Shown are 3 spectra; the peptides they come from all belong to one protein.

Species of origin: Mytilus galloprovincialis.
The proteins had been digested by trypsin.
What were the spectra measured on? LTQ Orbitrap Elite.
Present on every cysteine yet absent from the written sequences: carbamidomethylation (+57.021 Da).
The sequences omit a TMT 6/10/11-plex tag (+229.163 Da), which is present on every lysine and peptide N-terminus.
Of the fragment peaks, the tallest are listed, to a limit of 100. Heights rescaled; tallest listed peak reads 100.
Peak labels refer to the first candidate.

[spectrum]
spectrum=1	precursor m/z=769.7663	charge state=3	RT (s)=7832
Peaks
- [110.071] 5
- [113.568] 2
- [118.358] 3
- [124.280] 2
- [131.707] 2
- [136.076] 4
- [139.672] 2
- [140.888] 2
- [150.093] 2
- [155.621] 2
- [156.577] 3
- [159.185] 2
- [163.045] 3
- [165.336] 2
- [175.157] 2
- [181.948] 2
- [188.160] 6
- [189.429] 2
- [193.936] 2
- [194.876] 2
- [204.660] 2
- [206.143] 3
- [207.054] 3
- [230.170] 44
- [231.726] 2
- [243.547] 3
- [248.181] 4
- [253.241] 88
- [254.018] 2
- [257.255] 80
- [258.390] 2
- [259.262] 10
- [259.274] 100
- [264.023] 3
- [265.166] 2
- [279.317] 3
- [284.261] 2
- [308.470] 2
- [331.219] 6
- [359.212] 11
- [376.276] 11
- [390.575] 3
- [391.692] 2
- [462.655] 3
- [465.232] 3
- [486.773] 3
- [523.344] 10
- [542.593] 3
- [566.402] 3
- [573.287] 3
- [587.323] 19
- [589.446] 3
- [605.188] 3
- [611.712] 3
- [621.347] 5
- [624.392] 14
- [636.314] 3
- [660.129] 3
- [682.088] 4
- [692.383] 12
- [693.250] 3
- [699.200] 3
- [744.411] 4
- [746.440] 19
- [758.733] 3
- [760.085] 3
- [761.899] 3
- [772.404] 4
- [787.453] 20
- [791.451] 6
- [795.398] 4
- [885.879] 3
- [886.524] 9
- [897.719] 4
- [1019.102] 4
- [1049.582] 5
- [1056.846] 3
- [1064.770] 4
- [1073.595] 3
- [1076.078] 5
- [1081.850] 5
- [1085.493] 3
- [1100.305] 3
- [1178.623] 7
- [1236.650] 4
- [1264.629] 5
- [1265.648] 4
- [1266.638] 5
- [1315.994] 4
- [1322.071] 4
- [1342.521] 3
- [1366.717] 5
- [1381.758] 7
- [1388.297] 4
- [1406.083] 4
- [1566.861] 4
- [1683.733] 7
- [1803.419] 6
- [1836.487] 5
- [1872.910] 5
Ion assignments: 376.28 y1 +K, 523.34 y2 +F, 624.39 y3 +T, 787.45 y4 +Y, 886.52 y5 +V, 1049.58 y6 +Y, 1178.62 y7 +E, 359.21 b1 +E, 587.32 b3 +LD, 772.40 b5 +GQ, 621.35 b7-17^2, 331.22 a1, 744.41 a5, 136.08 immonium Y, 230.17 tag ion
Best candidate: ELDGQKEYVYTFK (confidence 99%)

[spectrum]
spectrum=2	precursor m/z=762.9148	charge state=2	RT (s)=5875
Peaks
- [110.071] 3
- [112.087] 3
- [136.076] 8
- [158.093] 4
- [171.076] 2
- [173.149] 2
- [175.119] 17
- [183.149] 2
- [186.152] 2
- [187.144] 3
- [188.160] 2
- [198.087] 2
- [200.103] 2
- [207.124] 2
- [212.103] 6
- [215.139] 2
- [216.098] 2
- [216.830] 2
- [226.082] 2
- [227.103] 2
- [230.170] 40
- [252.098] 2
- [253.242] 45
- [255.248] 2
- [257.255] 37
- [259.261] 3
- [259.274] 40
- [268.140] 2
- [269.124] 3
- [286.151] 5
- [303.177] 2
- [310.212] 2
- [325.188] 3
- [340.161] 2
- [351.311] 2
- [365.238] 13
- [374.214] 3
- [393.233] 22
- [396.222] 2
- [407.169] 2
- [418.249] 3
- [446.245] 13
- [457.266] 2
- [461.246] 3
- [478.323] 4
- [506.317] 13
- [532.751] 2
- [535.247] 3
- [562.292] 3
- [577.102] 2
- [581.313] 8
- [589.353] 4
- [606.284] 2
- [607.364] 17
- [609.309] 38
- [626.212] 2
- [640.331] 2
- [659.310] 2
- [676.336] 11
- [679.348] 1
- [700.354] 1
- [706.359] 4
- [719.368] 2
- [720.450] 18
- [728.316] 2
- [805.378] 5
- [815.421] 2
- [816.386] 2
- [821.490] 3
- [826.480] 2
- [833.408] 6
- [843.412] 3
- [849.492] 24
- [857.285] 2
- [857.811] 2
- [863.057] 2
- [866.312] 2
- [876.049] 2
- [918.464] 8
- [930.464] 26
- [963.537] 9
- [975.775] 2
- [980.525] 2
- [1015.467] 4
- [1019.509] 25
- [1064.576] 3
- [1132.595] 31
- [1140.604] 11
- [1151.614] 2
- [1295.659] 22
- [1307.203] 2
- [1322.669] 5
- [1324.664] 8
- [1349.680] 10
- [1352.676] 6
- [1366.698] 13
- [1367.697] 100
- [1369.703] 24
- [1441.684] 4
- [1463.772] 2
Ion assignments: 175.12 y1 +R, 303.18 y2 +Q, 374.21 y3 +A, 461.25 y4 +S, 562.29 y5 +T, 676.34 y6 +N, 805.38 y7 +E, 918.46 y8 +L, 1019.51 y9 +T, 1132.60 y10 +I, 393.23 b1 +Y, 506.32 b2 +I, 607.36 b3 +T, 720.45 b4 +L, 849.49 b5 +E, 963.54 b6 +N, 1064.58 b7 +T, 1151.61 b8 +S, 158.09 y1-17, 286.15 y2-17, 659.31 y6-17, 589.35 b3-18, 365.24 a1, 478.32 a2, 821.49 a5, 457.27 internal ITLE, 112.09 immonium R-17, 136.08 immonium Y, 230.17 tag ion
Best candidate: YITLENTSAQR (confidence 99%)
Further peaks fit a co-eluting peptide: SEYPHGDEPLPNLASGSER [z=3] - 446.25 b2, 535.25 y5, 606.28 y6, 609.31 b3, 706.36 b4, 719.37 y7, 833.41 y8, 930.46 y9, 1015.47 b7, 1140.60 y11, 1441.68 y14

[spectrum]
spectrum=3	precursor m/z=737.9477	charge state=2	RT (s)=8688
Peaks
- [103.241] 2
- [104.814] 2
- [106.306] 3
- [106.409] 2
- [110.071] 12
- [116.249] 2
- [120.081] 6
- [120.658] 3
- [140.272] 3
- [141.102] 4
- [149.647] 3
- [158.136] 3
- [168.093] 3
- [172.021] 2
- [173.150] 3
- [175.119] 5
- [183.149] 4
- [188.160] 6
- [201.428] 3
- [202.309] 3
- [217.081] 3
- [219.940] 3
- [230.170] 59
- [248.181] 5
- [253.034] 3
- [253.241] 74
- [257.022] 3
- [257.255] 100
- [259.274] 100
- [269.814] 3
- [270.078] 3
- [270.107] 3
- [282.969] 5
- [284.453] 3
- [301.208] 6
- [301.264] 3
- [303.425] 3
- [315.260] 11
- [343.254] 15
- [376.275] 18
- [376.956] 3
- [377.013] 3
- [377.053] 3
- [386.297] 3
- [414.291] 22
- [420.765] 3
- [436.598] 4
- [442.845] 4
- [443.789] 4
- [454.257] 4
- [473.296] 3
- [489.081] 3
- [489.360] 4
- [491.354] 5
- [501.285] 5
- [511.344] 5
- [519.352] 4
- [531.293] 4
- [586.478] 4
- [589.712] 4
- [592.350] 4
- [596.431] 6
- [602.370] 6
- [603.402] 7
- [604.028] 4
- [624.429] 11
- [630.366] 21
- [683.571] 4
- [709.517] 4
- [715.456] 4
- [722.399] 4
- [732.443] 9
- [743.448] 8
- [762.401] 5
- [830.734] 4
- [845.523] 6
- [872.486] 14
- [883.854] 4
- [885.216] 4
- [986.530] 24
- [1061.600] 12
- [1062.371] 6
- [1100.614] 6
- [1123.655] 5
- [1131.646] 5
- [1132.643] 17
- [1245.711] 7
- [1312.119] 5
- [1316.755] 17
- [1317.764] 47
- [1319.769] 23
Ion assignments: 376.28 y1 +K, 489.36 y2 +L, 603.40 y3 +N, 732.44 y4 +E, 845.52 y5 +L, 1061.60 y7 +SE, 1132.64 y8 +A, 343.25 b1 +L, 414.29 b2 +A, 630.37 b4 +SE, 743.45 b5 +L, 872.49 b6 +E, 986.53 b7 +N, 315.26 a1, 386.30 a2, 602.37 a4, 715.46 a5, 230.17 tag ion
Best candidate: LASELENLK (confidence 99%)

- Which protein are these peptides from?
  Neurofilament medium polypeptide (Neurofilament 3) (MGAL_10B066059, A0A8B6BJC2).

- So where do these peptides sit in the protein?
  LASELENLK (135-143), YITLENTSAQR (609-619), ELDGQKEYVYTFK (632-644).

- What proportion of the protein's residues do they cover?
  The protein has 706 residues and they cover 33 of them (5%).